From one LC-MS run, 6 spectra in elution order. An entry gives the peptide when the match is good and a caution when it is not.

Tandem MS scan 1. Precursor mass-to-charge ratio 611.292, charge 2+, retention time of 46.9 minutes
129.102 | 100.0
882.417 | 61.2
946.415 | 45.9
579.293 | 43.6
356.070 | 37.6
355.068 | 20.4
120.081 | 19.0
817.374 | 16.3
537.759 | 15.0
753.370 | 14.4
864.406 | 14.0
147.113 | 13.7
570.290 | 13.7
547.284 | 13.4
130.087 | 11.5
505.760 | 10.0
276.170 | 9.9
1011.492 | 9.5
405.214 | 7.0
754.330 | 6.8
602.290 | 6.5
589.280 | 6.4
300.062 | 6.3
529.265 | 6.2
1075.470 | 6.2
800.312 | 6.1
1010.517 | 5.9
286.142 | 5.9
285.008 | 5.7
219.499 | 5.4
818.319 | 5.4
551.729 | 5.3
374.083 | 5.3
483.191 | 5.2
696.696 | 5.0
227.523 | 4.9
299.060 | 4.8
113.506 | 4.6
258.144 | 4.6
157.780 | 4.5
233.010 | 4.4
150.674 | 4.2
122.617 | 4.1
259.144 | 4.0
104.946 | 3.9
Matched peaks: nothing assigned
Top candidate: unidentified

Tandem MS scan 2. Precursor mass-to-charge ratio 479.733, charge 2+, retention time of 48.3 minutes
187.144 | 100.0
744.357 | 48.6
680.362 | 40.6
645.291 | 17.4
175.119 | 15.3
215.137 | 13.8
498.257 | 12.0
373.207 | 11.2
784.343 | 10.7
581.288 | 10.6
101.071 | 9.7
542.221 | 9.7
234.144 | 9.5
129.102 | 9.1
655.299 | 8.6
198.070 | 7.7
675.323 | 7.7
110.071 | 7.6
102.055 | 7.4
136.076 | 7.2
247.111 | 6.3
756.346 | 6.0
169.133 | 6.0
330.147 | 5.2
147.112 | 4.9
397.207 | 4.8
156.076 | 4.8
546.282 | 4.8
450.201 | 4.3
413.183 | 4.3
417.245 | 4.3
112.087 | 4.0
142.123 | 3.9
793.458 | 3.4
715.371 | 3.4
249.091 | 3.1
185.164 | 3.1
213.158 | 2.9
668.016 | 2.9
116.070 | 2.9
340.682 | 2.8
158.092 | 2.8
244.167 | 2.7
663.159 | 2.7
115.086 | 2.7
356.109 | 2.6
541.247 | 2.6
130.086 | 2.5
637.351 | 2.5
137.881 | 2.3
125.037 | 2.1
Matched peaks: nothing assigned
Top candidate: no peptide assigned

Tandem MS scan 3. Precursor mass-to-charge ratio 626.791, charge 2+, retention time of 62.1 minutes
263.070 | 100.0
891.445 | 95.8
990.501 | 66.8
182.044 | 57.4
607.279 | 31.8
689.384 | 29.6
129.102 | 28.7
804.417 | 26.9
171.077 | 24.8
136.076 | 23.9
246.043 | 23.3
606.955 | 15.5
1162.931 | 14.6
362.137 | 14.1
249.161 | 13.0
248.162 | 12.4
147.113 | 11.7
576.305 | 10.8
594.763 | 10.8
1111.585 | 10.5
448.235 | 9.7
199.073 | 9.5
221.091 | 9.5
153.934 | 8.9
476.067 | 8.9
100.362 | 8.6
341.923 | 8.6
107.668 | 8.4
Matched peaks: nothing assigned
Top candidate: no confident match

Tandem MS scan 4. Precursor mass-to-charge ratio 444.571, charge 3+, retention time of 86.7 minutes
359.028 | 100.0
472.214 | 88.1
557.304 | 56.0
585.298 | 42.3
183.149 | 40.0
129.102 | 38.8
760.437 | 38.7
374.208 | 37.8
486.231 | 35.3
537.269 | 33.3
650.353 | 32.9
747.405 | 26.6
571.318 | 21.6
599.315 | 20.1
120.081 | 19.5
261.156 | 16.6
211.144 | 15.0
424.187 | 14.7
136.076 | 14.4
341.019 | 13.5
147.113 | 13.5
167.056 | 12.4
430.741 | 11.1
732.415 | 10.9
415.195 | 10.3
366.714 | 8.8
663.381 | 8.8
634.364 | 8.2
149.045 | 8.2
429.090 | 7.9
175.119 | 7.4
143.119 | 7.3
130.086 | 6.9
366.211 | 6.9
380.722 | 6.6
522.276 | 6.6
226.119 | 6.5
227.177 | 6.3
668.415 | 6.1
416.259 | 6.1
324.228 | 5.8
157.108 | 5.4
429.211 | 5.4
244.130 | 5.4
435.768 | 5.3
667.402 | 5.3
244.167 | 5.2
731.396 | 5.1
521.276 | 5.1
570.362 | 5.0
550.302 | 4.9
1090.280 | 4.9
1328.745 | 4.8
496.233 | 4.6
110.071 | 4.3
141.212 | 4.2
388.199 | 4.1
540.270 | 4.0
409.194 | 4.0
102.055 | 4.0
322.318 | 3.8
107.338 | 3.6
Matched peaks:
147.113,y1+
261.156,y2+
747.405,y6+
374.208,y6++
472.214,b4+
585.298,b5+
129.102,y1-H2O+
130.086,y1-NH3+
244.130,y2-NH3+
226.119,b2-NH3+
557.304,a5+
102.055,E immonium
Top candidate: KNNDLILEMNK
How sure: leaning, 80%
Alternatives: something else [doubtful, 20%]

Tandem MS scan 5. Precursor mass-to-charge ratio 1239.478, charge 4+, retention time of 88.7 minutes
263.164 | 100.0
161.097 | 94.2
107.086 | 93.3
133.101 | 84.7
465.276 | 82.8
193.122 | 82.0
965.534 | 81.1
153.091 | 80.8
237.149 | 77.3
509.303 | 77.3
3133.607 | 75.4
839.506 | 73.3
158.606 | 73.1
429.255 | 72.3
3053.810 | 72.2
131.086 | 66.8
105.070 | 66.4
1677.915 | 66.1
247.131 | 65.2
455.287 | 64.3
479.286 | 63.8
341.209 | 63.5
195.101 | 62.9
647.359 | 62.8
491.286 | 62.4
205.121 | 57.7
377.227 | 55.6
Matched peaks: nothing assigned
Top candidate: not identified

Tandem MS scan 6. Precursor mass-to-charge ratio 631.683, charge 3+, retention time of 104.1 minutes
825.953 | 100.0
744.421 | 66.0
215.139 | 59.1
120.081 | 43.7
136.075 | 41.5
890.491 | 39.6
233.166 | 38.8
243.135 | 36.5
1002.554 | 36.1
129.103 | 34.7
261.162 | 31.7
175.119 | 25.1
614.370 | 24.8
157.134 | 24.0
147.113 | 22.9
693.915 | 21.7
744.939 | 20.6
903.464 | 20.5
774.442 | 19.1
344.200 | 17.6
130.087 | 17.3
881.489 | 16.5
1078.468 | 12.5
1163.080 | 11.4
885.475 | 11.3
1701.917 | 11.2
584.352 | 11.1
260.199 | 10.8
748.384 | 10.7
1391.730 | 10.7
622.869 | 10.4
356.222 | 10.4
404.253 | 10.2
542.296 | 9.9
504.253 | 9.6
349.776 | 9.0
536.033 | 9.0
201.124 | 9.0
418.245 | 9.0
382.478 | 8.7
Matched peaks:
147.113,y1+
260.199,y2+
404.253,y4+
693.915,y13++
744.421,y14++
825.953,y15++
890.491,y16++
243.135,b2+
129.103,y1-H2O+
130.087,y1-NH3+
881.489,y16-H2O++
215.139,a2+
201.124,internal-TV
136.075,Y immonium
Top candidate: IEYTTVRPLSSELSGLK
How sure: fairly confident, 90%

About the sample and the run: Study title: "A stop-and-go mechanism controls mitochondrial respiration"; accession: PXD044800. Organism: Saccharomyces cerevisiae. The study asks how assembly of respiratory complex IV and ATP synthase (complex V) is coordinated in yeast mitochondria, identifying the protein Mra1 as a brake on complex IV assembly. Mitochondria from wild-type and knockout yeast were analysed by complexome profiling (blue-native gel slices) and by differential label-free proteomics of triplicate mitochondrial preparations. Conditions of this sample: material: mitochondria. Proteins were cut into peptides with trypsin. The peptides were measured on Orbitrap Exploris 480.